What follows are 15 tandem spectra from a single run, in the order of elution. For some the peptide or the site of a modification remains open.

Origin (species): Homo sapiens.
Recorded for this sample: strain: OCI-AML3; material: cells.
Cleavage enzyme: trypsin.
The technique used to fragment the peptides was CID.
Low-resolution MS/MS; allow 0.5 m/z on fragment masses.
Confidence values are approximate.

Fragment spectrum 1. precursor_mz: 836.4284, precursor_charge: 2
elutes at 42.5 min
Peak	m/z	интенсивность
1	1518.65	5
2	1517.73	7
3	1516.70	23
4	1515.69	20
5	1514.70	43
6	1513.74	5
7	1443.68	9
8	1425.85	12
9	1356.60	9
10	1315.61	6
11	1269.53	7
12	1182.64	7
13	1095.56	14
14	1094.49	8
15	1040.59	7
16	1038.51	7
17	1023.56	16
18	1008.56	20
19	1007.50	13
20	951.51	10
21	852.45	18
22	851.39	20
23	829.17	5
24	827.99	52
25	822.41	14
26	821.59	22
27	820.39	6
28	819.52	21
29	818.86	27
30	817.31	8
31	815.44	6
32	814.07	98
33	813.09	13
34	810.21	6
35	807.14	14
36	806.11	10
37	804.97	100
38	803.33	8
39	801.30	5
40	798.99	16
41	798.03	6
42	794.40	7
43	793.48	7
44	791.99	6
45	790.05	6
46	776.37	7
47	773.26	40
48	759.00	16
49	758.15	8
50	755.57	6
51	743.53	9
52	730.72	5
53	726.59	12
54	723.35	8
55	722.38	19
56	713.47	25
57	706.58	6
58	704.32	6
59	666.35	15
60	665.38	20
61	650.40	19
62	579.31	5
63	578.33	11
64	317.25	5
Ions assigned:
  821.59 b7
  665.38 y4
  851.39 y6
  722.38 b6
  822.41 b7 isotope
  1007.50 b9
  578.33 b4 or y3
  803.33 b7-H2O
  1094.49 y9 or b10
  723.35 b6 isotope
  793.48 a7
  776.37 y5-H2O
  704.32 b6-H2O
  317.25 b1
Matches:
#1 [+229.1629]-SSSSGSVGESS[+27.9949]SK[+229.1629] (very low)
#2 [+229.1629]-SSSSGSVGESSS[+27.9949]K[+229.1629] (very low)
#3 [+229.1629]-SSSSGSVGES[+27.9949]SSK[+229.1629] (very low)
Protein: Keratin, type I cytoskeletal 10 (KRT10, P13645); Measured neutral mass: 1670.842 Da

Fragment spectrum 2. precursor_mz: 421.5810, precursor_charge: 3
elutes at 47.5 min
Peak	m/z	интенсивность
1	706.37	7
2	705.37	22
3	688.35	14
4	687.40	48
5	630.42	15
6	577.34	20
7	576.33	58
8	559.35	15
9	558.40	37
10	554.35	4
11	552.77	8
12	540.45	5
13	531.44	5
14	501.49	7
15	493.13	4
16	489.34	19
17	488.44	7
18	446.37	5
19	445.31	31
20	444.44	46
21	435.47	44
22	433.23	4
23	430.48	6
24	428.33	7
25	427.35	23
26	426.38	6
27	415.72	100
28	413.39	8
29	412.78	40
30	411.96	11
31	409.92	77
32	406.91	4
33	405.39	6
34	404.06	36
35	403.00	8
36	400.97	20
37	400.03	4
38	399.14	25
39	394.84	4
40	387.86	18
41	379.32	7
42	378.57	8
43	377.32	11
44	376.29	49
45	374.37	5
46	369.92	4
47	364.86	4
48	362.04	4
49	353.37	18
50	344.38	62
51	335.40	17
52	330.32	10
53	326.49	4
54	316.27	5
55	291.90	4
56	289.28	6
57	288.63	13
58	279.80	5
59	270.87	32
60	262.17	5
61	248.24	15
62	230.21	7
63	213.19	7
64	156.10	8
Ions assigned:
  415.72 precursor-H2O 3+
  409.92 y7 2+
  344.38 b4 2+
  576.33 y5
  376.29 y3
  687.40 b4
  444.44 b6 2+
  435.47 b6-H2O 2+
  558.40 b3
  427.35 b2-H2O
  705.37 y6
  577.34 y5 isotope
  489.34 y4
  353.37 y6 2+
  387.86 b5 2+
  335.40 b4-H2O 2+
  559.35 b3 isotope
  688.35 b4 isotope
  288.63 y5 2+
  377.32 y3 isotope
  330.32 a1
  706.37 y6 isotope
  501.49 b7 2+
  540.45 b3-H2O
  262.17 y2
Matches:
#1 K[+229.1629]SLESINSR (fairly high)
Mods: a TMT 6/10/11-plex tag on K1; Formula: C50[13C]4H96N15[15N]O18; Calculated mass: 1261.7193 Da; Share of listed intensity explained: 65%; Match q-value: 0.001; Protein: Large ribosomal subunit protein eL30 (RPL30, P62888); Measured neutral mass: 1261.721 Da

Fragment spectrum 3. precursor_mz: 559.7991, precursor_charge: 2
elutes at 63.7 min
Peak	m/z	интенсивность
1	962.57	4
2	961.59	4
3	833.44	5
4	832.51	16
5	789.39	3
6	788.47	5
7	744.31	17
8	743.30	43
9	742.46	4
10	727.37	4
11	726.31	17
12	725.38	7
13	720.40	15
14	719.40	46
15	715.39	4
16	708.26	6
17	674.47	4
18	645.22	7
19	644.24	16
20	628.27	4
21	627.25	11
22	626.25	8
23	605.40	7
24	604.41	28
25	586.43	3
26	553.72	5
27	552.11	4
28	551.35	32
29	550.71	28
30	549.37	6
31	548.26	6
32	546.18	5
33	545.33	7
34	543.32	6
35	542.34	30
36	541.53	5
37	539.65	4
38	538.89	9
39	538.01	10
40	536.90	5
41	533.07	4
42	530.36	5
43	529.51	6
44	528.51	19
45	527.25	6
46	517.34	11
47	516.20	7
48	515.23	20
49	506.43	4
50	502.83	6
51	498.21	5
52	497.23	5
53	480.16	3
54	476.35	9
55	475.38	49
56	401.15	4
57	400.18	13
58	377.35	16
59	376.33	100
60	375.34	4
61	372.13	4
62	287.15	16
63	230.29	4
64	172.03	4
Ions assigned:
  376.33 y1
  475.38 y2
  719.40 y4
  743.30 b7
  604.41 y3
  550.71 precursor-H2O 2+
  515.23 b5
  726.31 b7-NH3
  744.31 b7 isotope
  644.24 b6
  832.51 y5
  287.15 b3
  377.35 y1 isotope
  720.40 y4 isotope
  400.18 b4
  627.25 b6-NH3
  476.35 y2 isotope
  626.25 b6-H2O
  725.38 b7-H2O
  645.22 b6 isotope
  516.20 b5 isotope
  605.40 y3 isotope
  502.83 y7 2+
  498.21 b5-NH3
  833.44 y5 isotope
  497.23 b5-H2O
  727.37 b7-NH3 isotope
  401.15 b4 isotope
  172.03 b2
  628.27 b6-NH3 isotope
  586.43 y3-H2O
Matches:
#1 NGDLDEVK[+229.1629] (high)
Mods: a TMT 6/10/11-plex tag on K8; Formula: C44[13C]4H80N11[15N]O18; Calculated mass: 1117.5818 Da; Share of listed intensity explained: 69%; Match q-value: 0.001; Protein: Myotrophin (MTPN, P58546); Measured neutral mass: 1117.584 Da

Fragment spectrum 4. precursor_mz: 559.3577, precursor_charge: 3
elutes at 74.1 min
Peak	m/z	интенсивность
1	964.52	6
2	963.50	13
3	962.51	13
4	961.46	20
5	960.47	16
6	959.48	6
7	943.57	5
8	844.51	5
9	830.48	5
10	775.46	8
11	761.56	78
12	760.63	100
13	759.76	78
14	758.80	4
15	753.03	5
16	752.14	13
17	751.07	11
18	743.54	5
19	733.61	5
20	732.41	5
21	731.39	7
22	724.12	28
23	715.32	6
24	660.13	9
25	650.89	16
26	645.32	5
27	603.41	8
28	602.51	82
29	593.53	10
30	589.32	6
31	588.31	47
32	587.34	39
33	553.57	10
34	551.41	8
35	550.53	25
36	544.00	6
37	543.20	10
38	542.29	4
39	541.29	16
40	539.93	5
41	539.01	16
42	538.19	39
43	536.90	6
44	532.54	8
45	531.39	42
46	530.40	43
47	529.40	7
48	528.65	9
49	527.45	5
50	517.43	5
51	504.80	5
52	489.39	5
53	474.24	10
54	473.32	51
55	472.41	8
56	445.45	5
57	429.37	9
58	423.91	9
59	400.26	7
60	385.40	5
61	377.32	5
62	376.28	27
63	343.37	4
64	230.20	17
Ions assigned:
  602.51 y6 2+
  473.32 b2 or y4 2+
  538.19 y5 2+
  376.28 y1
  650.89 b7 2+ or y7-H2O 2+
  593.53 y6-H2O 2+
  553.57 precursor-H2O 3+
  423.91 y3 2+
  660.13 y7 2+
  472.41 b6 2+
  731.39 b4
  830.48 b5
  943.57 b6
  445.45 a2
  377.32 y1 isotope
Matches:
#1 K[+229.1629]DEEVLK[+229.1629]K[+229.1629] (fairly high)
Mods: a TMT 6/10/11-plex tag on K1, a TMT 6/10/11-plex tag on K7 and a TMT 6/10/11-plex tag on K8; Formula: C67[13C]12H137N14[15N]3O21; Calculated mass: 1675.0489 Da; Share of listed intensity explained: 26%; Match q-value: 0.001; Measured neutral mass: 1675.051 Da

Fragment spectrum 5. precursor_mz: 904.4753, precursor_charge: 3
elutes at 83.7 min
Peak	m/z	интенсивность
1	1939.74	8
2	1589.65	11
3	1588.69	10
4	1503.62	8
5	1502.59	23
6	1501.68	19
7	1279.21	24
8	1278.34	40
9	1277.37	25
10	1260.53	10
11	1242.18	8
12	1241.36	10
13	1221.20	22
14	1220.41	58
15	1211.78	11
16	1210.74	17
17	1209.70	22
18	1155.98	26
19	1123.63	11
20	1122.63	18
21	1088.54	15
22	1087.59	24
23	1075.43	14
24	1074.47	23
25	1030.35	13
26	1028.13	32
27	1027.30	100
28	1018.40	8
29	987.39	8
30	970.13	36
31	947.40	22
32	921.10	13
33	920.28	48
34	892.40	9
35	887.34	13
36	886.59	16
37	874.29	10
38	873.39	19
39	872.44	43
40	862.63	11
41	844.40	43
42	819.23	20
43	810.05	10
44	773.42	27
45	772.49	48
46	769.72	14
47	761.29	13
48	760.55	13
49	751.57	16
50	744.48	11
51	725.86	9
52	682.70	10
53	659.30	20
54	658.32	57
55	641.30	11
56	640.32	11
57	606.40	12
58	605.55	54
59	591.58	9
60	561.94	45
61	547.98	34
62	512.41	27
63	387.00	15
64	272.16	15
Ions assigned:
  1027.30 b18 2+
  1220.41 b21 2+
  658.32 y5
  605.55 b9 2+
  772.49 b4
  920.28 b16 2+
  561.94 b8 2+
  844.40 y16 2+
  872.44 y7
  970.13 y19 2+
  512.41 b7 2+
  1155.98 b20 2+
  1074.47 y9
  1209.70 b9
  819.23 b14 2+
  659.30 y5 isotope
  873.39 y7 isotope
  1501.68 y14
  1122.63 b8
  1210.74 b9 isotope
  751.57 y14 2+
  387.00 b4 2+
  272.16 y2
  769.72 b13 2+
  1075.43 y9 isotope
  640.32 y5-H2O
  744.48 a4
  1123.63 b8 isotope
  862.63 b15 2+
  1589.65 y15 isotope
  1588.69 y15
  1260.53 y11
  810.05 b14-H2O 2+
  682.70 b11 2+
  725.86 b12 2+
  987.39 y8
Matches:
#1 [+229.1629]-GGAK[+229.1629]PPGVSPGSSVSDVDQEEPR picked at isotope +1 (high)
Mods: a TMT 6/10/11-plex tag on the N-terminus and a TMT 6/10/11-plex tag on K4; Formula: C109[13C]8H190N30[15N]2O41; Calculated mass: 2709.3975 Da; Share of listed intensity explained: 66%; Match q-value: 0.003; Protein: Phospholipid phosphatase-related protein type 3 (PLPPR3, Q6T4P5); Measured neutral mass: 2710.404 Da (M+1 peak)

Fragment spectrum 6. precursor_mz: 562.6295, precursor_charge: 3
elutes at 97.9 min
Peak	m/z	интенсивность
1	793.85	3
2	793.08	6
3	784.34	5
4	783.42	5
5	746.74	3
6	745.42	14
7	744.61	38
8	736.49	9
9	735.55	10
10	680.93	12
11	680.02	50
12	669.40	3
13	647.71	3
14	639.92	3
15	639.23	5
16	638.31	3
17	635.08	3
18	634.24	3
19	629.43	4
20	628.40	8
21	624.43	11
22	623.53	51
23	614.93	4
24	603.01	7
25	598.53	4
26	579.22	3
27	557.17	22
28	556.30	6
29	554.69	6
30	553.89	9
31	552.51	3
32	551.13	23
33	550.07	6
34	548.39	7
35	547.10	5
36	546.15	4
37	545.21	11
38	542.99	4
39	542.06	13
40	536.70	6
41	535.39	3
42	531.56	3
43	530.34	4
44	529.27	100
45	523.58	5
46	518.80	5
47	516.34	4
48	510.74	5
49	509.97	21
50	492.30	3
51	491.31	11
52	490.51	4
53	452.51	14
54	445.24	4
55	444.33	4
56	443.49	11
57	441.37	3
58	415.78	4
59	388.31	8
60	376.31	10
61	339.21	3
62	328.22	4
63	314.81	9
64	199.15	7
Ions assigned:
  529.27 y11 3+
  623.53 y8 2+
  680.02 y9 2+
  744.61 y10 2+
  509.97 y6 2+
  452.51 y5 2+
  491.31 y2
  735.55 y10-H2O 2+
  376.31 y1
  314.81 y3 2+
  628.40 y3
  199.15 b2
  783.42 b7
  328.22 b3
  492.30 y2 isotope
  441.37 b4
Matches:
#1 TPELNLDQFHDK[+229.1629] (high)
Mods: a TMT 6/10/11-plex tag on K12; Formula: C72[13C]4H117N18[15N]O24; Calculated mass: 1684.8623 Da; Share of listed intensity explained: 53%; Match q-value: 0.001; Protein: Calnexin (CANX, P27824); Measured neutral mass: 1684.867 Da

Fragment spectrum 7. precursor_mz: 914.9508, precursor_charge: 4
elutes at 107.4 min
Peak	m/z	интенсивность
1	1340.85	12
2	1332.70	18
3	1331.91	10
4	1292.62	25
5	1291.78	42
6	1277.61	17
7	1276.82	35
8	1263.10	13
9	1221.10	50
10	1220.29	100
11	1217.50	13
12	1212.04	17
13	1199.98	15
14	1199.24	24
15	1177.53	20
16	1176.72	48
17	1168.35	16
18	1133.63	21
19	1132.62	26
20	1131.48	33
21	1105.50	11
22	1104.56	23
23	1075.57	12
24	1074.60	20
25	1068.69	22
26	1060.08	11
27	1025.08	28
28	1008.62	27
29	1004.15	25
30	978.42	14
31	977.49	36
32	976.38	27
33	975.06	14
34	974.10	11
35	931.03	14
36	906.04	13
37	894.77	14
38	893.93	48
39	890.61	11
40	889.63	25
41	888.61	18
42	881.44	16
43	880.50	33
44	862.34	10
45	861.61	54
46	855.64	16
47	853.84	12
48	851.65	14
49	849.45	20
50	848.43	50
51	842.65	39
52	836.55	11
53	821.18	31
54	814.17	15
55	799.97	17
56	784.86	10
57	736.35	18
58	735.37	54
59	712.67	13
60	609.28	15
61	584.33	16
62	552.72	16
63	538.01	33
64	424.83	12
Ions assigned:
  1220.29 y22 2+
  861.61 b20 3+
  735.37 b4
  848.43 b5
  893.93 b21 3+
  1176.72 y21 2+
  1291.78 b20 2+
  842.65 b19 3+
  977.49 y9
  1276.82 y23 2+
  1131.48 y11
  538.01 y10 2+
  880.50 y8
  821.18 y15 2+
  1008.62 b15 2+
  1132.62 y11 isotope
  889.63 y16 2+
  1004.15 y18 2+
  1199.24 b18 2+
  1104.56 b7
  1068.69 y19 2+
  849.45 b5 isotope
  1074.60 y10
  736.35 b4 isotope
  584.33 y5
  881.44 y8 isotope
  978.42 y9 isotope
  1263.10 b19 2+
  1340.85 y24 2+
  1075.57 y10 isotope
  1105.50 b7 isotope
Matches:
#1 [+229.1629]-DFQDIQQLSSEENDHPFHQGPPPAQPLAQR picked at isotope +1 (high)
Mods: a TMT 6/10/11-plex tag on the N-terminus; Formula: C157[13C]4H240N45[15N]O52; Calculated mass: 3654.7654 Da; Share of listed intensity explained: 64%; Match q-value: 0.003; Measured neutral mass: 3655.774 Da (M+1 peak)

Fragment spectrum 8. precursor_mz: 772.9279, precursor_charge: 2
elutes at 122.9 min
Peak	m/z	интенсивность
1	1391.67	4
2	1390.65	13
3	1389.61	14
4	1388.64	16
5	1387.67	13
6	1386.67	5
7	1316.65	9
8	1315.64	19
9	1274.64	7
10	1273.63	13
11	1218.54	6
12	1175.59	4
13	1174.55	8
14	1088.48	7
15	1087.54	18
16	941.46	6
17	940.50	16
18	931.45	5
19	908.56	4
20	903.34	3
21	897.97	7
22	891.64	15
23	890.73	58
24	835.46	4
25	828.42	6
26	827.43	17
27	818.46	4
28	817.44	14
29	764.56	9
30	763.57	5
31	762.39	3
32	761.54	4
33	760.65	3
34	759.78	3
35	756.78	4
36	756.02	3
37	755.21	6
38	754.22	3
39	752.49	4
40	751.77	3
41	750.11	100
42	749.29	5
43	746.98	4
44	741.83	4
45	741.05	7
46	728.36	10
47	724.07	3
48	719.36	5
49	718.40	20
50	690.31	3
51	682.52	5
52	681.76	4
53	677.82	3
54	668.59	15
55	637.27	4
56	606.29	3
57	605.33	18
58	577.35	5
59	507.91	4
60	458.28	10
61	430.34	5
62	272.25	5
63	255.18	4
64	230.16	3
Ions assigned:
  718.40 b4
  605.33 b3
  1087.54 y9
  827.43 y7
  940.50 y8
  817.44 b5
  1273.63 b9
  458.28 b2
  728.36 y6
  1174.55 b8
  1088.48 y9 isotope
  1274.64 b9 isotope
  941.46 y8 isotope
  828.42 y7 isotope
  1218.54 y10
  577.35 a3
  931.45 b6
  719.36 b4 isotope
  272.25 y2
  430.34 a2
  818.46 b5 isotope
  1175.59 b8 isotope
  255.18 y2-NH3
  606.29 b3 isotope
  690.31 a4
Matches:
#1 [+229.1629]-PMFIVNT[+27.9949]NVPR (fairly high)
Mods: a TMT 6/10/11-plex tag on the N-terminus and formylation on T7; Formula: C67[13C]4H114N17[15N]O18S; Calculated mass: 1543.8384 Da; Share of listed intensity explained: 36%; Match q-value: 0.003; Protein: Macrophage migration inhibitory factor (MIF, P14174); Measured neutral mass: 1543.841 Da

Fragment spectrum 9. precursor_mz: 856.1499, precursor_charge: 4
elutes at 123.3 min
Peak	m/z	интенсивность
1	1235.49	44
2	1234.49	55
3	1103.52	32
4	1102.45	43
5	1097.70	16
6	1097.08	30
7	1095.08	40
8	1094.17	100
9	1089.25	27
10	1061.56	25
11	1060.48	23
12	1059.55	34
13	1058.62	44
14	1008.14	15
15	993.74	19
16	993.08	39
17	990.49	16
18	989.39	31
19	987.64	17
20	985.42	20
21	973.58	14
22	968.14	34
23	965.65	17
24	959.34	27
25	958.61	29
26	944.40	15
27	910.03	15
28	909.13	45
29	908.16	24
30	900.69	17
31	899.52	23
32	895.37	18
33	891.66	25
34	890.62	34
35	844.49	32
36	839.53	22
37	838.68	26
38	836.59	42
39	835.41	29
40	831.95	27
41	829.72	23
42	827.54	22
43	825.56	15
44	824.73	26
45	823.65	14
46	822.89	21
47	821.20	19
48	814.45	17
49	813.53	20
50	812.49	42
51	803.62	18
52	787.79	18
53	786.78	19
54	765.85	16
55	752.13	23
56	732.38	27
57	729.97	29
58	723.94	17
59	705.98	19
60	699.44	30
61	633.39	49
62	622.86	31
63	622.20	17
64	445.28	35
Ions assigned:
  1094.17 b19 2+
  1234.49 y10
  1058.62 b18 2+
  1235.49 y10 isotope
  836.59 b14 2+
  812.49 b6
  699.44 b5
  899.52 b7
  827.54 b14-H2O 2+
  813.53 b6 isotope
  965.65 b16 2+
Matches:
#1 [+229.1629]-TEPAALSSQEAEEVEEEGAPDYENLQELN picked at isotope +1 (low)
Measured neutral mass: 3420.570 Da (M+1 peak)

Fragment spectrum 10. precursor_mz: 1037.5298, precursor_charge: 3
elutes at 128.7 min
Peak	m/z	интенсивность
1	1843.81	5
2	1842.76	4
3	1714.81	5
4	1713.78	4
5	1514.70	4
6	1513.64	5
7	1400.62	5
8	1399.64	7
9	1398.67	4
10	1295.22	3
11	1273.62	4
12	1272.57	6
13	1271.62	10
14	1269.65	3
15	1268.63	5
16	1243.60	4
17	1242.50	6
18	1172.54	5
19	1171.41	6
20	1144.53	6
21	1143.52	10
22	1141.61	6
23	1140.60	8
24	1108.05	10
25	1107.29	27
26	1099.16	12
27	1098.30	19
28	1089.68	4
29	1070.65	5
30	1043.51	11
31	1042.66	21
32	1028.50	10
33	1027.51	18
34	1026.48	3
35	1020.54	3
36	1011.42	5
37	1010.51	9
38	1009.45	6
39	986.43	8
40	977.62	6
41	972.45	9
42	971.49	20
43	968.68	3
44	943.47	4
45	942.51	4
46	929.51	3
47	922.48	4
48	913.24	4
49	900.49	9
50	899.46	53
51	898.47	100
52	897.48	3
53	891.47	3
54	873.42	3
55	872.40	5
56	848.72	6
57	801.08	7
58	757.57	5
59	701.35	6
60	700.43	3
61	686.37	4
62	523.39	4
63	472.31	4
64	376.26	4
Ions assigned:
  898.47 y5
  899.46 y5 isotope
  1107.29 b19 2+
  1042.66 b18 2+ or b9
  971.49 b8
  1098.30 b19-H2O 2+
  1027.51 y6
  1028.50 y6 isotope
  1271.62 b11
  1143.52 b10
  1010.51 y6-NH3
  972.45 b8 isotope
  986.43 b17 2+
  1140.60 y7
  1399.64 b12
  801.08 b14 2+
  1272.57 b11 isotope
  1141.61 y7 isotope
  1144.53 b10 isotope
  1009.45 y6-H2O
  701.35 b5
  1513.64 b13
  1714.81 b15 isotope
  1070.65 y16 2+
  872.40 b7
  1268.63 y8
  1400.62 b12 isotope
  1843.81 b16 isotope
  1011.42 y6-NH3 isotope
  757.57 b13 2+
  1713.78 b15
  523.39 y2
  472.31 b2
  376.26 y1
  1842.76 b16
  943.47 a8
  686.37 y3
  1514.70 b13 isotope
  1269.65 y8 isotope
  700.43 b12 2+
  873.42 b7 isotope
Matches:
#1 [+229.1629]-IEGGN[+0.9840]GNVATQQNSLEQLEPDYFK[+229.1629] (fairly high)
Mods: a TMT 6/10/11-plex tag on the N-terminus, deamidation on N5 and a TMT 6/10/11-plex tag on K24; Formula: C130[13C]8H214N32[15N]2O47; Calculated mass: 3109.5610 Da; Share of listed intensity explained: 79%; Protein: Receptor-binding cancer antigen expressed on SiSo cells (EBAG9, O00559); Measured neutral mass: 3109.568 Da

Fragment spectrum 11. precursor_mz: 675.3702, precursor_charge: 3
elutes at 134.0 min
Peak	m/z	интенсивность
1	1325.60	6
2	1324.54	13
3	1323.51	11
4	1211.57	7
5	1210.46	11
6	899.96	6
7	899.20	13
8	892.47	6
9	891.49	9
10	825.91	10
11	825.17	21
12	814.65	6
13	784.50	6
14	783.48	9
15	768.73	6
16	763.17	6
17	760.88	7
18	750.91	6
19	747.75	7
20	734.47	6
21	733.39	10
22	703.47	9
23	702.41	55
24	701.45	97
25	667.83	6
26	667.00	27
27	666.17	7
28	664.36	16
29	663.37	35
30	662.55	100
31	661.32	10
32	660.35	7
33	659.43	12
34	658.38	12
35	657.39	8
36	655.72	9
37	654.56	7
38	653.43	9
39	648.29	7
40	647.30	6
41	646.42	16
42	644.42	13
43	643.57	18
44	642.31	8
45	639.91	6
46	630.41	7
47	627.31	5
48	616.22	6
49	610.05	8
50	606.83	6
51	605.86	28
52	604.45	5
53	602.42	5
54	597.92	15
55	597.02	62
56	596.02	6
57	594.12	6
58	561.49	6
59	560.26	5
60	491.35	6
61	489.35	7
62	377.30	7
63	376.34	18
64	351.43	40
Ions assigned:
  662.55 b12 2+
  701.45 y4
  597.02 b11-H2O 2+
  702.41 y4 isotope
  351.43 y4 2+
  605.86 b11 2+
  825.17 b15 2+
  376.34 y1
  899.20 y14 2+
  1210.46 b11
  1323.51 b12
  653.43 b12-H2O 2+
  1211.57 b11 isotope
  489.35 y2
  377.30 y1 isotope
  814.65 y5
  604.45 y3
Matches:
#1 NLPPEEQMISALPDIK[+229.1629] (fairly high)
Mods: a TMT 6/10/11-plex tag on K16; Formula: C87[13C]4H151N20[15N]O28S; Calculated mass: 2023.0863 Da; Share of listed intensity explained: 53%; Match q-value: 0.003; Protein: Protein phosphatase 1G (PPM1G, O15355); Measured neutral mass: 2023.089 Da

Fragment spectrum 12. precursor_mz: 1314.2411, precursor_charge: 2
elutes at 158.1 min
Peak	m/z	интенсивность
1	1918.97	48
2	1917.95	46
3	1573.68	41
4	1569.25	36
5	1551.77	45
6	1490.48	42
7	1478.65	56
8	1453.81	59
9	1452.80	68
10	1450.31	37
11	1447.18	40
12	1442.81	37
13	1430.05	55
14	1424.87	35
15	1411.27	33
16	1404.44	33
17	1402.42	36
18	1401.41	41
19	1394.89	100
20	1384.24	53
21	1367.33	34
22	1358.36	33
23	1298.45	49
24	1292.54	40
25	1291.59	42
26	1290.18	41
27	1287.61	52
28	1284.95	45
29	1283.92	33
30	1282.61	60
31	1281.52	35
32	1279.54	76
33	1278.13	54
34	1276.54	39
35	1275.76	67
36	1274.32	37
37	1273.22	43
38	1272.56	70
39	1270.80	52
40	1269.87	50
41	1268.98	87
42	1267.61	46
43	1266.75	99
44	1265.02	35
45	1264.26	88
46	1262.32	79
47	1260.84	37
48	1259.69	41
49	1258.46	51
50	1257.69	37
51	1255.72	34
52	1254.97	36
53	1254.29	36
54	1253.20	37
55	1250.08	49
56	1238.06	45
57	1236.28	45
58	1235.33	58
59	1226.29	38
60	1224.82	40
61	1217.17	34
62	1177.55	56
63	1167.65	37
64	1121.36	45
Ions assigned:
  1394.89 y11
Matches:
#1 [+229.1629]-IFGYPVGIVGNNGVLFSESAK[+229.1629] picked at isotope +1 (very low)
#2 [+229.1629]-IFGYPVGIVGNN[+0.9840]GVLFSESAK[+229.1629] (very low)
Measured neutral mass: 2626.468 Da (M+1 peak)

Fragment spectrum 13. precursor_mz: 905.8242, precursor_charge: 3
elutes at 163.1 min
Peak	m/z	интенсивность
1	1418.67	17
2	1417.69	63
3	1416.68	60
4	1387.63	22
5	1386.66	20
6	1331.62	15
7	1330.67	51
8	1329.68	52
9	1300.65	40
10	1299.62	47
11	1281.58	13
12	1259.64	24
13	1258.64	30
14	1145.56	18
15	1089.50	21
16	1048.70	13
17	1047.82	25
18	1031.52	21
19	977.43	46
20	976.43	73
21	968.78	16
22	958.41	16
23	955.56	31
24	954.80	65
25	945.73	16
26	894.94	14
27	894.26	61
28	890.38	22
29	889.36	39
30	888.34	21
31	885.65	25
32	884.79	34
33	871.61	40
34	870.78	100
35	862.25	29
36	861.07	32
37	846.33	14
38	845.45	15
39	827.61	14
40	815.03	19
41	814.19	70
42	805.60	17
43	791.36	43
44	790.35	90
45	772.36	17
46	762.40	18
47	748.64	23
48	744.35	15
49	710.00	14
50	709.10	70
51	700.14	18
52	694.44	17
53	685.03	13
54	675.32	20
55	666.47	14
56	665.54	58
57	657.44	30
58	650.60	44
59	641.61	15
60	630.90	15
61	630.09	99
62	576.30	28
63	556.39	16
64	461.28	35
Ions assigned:
  870.78 b14 2+
  790.35 y7
  976.43 y9
  709.10 b11 2+
  814.19 b13 2+
  1417.69 b11 isotope
  1416.68 b11
  1329.68 b10
  1330.67 b10 isotope
  1299.62 y12
  977.43 y9 isotope
  650.60 y12 2+
  791.36 y7 isotope
  1300.65 y12 isotope
  889.36 y8
  461.28 y4
  1258.64 b9
  657.44 b4
  576.30 y5
  1259.64 b9 isotope
  890.38 y8 isotope
  1387.63 y13 isotope
  1031.52 b7
  1089.50 y10
  1386.66 y13
  675.32 y6
  1145.56 b8
  772.36 y7-H2O
  958.41 y9-H2O
  556.39 b3
  845.45 b6
  744.35 b5
Matches:
#1 [+229.1629]-LNVTSTWNLASPLLSVS[+27.9949]VDGTQR (medium)
#2 [+229.1629]-LNVTSTWNLASPLLS[+27.9949]VSVDGTQR (very low)
Protein: Propionyl-CoA carboxylase alpha chain, mitochondrial (PCCA, P05165); Measured neutral mass: 2714.451 Da

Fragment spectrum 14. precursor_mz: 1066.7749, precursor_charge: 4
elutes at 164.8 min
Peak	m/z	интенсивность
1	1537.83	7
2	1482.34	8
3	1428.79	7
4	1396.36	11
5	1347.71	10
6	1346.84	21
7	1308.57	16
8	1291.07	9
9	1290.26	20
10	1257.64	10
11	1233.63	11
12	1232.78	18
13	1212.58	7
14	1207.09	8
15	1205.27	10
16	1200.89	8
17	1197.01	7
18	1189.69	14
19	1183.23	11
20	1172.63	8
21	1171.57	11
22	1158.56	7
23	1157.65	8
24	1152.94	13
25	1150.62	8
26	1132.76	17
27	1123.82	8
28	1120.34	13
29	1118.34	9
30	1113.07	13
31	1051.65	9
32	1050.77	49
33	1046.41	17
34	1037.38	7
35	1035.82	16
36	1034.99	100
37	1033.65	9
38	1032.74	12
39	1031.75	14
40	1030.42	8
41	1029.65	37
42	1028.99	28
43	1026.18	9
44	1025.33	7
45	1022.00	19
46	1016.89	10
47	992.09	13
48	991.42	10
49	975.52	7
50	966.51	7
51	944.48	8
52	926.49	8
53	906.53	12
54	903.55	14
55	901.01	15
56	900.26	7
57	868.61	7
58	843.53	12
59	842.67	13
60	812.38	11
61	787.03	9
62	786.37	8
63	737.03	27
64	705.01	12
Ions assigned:
  737.03 b11 2+
  1346.84 y24 2+
  1290.26 y23 2+
  1232.78 y22 2+
  1132.76 y20 2+
  1308.57 y11
  906.53 b6
  1171.57 y10
  1396.36 y25 2+
  944.48 y8
  786.37 b12 2+
  1157.65 b19 2+ or y31 3+
  1482.34 y27 2+
  926.49 y8-H2O
  1207.09 b20 2+
  1428.79 b24 2+
  975.52 y17 2+
Matches:
#1 [+229.1629]-DLGM[+15.9949]MIHEQGDVIDSIEANVENAEVHVQQANQQLSR picked at isotope +1 (low)
#2 [+229.1629]-DLGMM[+15.9949]IHEQGDVIDSIEANVENAEVHVQQANQQLSR picked at isotope +1 (low)
Protein: Syntaxin-7 (STX7, O15400); Measured neutral mass: 4263.070 Da (M+1 peak)

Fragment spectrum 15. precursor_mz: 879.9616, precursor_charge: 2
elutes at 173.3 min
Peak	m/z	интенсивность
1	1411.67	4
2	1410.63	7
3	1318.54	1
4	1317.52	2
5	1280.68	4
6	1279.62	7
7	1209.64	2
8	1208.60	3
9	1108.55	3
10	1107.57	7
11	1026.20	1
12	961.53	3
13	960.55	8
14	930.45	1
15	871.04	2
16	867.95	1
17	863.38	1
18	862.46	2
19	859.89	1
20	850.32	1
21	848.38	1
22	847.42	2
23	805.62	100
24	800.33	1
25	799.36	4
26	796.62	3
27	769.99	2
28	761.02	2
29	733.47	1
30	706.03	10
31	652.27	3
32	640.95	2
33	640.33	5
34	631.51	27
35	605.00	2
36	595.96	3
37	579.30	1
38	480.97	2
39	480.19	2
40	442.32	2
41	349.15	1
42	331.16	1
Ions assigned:
  960.55 b6
  1279.62 b9
  1107.57 b7
  1410.63 b10
  799.36 y7
  1411.67 b10 isotope
  1280.68 b9 isotope
  1208.60 b8
  961.53 b6 isotope
  1108.55 b7 isotope
  652.27 y6
  480.19 y4
  847.42 b5
  1209.64 b8 isotope
  800.33 y7 isotope
  848.38 b5 isotope
Matches:
#1 [+229.1629]-LVYQNIFTAMQAM (high)
Mods: a TMT 6/10/11-plex tag on the N-terminus; Formula: C77[13C]4H128N17[15N]O21S2; Calculated mass: 1757.9047 Da; Share of listed intensity explained: 26%; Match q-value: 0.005; Measured neutral mass: 1757.909 Da